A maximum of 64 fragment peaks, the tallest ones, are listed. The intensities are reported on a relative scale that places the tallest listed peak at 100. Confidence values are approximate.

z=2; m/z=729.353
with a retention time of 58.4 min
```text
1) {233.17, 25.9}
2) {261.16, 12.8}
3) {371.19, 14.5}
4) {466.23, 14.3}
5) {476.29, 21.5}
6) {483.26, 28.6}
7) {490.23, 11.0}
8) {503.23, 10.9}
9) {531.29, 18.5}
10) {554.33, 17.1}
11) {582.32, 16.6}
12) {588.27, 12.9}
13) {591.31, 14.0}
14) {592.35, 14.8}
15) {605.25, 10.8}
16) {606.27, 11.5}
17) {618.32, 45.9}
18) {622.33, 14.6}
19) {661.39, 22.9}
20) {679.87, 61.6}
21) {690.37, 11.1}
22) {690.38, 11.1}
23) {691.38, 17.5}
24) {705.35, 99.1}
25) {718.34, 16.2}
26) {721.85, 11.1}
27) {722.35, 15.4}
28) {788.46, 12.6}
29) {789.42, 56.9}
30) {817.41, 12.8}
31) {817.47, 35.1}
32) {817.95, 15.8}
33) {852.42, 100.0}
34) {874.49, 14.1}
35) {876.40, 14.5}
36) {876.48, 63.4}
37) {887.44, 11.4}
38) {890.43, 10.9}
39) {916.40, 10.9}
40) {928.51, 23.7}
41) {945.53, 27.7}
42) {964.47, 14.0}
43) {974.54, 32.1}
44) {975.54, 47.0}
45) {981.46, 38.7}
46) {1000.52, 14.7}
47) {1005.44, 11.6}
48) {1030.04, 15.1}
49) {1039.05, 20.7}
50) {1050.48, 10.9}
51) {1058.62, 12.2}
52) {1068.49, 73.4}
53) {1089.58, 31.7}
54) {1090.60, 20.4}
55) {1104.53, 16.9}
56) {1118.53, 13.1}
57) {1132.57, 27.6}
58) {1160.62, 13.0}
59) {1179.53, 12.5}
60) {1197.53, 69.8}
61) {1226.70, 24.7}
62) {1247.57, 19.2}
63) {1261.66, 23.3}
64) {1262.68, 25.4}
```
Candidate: FLESEFSSENLR
Match confidence: confident
Modifications: none; Molecular formula: C64H96N16O23; Calculated monoisotopic mass: 1456.6834 Da; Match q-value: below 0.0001
Assignments: y7 (852.42) | y6 (705.35) | y9 (1068.49) | y10 (1197.53) | y5 (618.32) | y8 (981.46) | a2 (233.17) | y4 (531.29) | b5-H2O (588.27) | b2 (261.16) | y10-H2O (1179.53) | b5 (606.27) | y9-H2O (1050.48)

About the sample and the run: Sample from Homo sapiens. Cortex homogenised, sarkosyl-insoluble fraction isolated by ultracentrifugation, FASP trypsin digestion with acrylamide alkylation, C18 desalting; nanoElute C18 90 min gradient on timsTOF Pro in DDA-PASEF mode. Experimental condition: material: cerebral cortex; clinical group: Alzheimer disease; extract: sarkosyl-insoluble fraction. Enzymatic digestion was performed using trypsin. Acquired on timsTOF Pro.